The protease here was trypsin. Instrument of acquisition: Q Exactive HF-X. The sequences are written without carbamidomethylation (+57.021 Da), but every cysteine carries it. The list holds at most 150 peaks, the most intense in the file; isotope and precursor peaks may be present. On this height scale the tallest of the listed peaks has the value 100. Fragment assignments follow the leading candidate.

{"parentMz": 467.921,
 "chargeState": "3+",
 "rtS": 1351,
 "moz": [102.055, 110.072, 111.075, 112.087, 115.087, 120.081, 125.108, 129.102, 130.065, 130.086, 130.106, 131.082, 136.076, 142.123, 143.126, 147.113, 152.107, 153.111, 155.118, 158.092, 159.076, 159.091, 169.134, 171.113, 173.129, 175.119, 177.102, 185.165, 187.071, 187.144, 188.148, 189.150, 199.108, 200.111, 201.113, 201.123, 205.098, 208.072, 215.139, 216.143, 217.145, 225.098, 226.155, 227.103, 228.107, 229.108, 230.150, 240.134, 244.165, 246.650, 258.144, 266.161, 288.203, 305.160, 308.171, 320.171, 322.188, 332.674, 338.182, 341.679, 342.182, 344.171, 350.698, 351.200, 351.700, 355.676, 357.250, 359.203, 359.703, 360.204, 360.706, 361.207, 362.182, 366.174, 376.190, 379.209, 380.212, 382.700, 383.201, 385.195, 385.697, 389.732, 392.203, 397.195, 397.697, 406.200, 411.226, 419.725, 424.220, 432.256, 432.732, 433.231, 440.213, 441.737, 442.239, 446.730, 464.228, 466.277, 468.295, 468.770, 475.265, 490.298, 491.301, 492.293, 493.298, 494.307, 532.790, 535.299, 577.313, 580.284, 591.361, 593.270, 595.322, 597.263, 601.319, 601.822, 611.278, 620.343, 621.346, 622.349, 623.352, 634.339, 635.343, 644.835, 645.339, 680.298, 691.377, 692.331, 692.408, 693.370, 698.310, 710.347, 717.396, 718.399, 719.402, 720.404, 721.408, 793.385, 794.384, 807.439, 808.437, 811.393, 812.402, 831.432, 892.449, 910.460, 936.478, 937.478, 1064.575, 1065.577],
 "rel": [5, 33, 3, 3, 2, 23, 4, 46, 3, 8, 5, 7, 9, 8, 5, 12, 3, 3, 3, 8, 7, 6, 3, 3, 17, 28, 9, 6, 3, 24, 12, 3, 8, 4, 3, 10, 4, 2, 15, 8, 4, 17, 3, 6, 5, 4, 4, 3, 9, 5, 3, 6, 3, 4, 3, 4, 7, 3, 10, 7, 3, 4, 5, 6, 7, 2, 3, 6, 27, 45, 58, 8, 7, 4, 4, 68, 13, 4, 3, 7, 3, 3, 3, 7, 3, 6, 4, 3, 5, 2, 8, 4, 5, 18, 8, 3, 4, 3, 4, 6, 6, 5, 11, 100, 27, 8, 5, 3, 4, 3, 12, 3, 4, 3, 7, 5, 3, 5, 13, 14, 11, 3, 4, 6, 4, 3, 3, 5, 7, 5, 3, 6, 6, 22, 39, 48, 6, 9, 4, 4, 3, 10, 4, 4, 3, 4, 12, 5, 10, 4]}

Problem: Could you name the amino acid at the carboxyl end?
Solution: Residue: arginine (R).

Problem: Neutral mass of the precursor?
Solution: The value is 1400.741 Da, the product of (m/z − 1.00728) and 3.

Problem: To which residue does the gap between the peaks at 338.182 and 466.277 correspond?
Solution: The spacing of 128.095 matches lysine (K), whose residue mass is 128.095.

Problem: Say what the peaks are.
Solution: y1 +R = 175.119, y2 +F = 322.188, y3 +G = 379.209, y4 +L = 492.293, y4^2 = 246.650, y5 +V = 591.361, y6 +T = 692.408, y7 +D = 807.439, y8 +E = 936.478, y9 +K = 1064.575, y9^2 = 532.790, y10^2 +H = 601.319, y11^2 +S = 644.835, b2 +LS = 201.123, b3 +H = 338.182, b4 +K = 466.277, b5 +E = 595.322, b6 +D = 710.347, b6^2 = 355.676, b7 +T = 811.393, b7^2 = 406.200, b8 +V = 910.460, y1-NH3 = 158.092, y2-NH3 = 305.160, y3-NH3 = 362.182, y4-NH3 = 475.265, b3-H2O = 320.171, b5-H2O = 577.313, b6-H2O = 692.331, b7-H2O = 793.385, b7-H2O^2 = 397.195, b8-H2O = 892.449, b8-H2O^2 = 446.730, a2 = 173.129, int LG = 171.113, int GF-CO = 177.102, int GF = 205.098, int SH = 225.098, int KE-CO = 230.150, int KE-H2O = 240.134, int KE = 258.144, int HK = 266.161, imm(E) = 102.055, imm(H) = 110.072, imm(R-NH3) = 112.087, imm(F) = 120.081, imm(H)+i = 111.075, y3+i = 380.212, b7-H2O^2+i = 397.697, y4+i = 493.298, y10^2+i = 601.822, y11^2+i = 645.339, b7-H2O+i = 794.384, y7+i = 808.437, b7+i = 812.402, y8+i = 937.478, y9+i = 1065.577

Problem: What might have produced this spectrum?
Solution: LSHKEDTVLGFR (0.99)

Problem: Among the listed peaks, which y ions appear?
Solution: y1, y2, y3, y4, y5, y6, y7, y8, y9, y10 and y11.